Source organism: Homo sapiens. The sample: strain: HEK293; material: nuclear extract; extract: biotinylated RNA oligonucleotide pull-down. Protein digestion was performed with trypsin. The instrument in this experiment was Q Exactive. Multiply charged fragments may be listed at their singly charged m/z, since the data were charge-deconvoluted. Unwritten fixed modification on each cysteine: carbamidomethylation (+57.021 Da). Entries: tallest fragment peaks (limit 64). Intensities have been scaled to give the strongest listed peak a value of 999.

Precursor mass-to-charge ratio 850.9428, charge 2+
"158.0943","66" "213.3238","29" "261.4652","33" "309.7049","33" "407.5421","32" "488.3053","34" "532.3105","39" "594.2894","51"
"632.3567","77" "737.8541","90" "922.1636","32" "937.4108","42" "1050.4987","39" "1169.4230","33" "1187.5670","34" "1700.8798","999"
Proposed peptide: IISLSHLEMTWTNR - high
Modifications: none; Chemical formula: C75H121N21O22S; Monoisotopic mass: 1699.8716 Da; Bond coverage: 4 of 13; Protein: RPA-related protein RADX (RADX, Q6NSI4); Residues: 218-231; Precursor neutral mass: 1699.871 Da
What each peak is: y1-NH3 at 158.0943 | y9^2+ at 594.2894 | y12^2+ at 737.8541 | y7 at 937.4108 | y8 at 1050.4987 | y9 at 1187.5670 | precursor at 1700.8798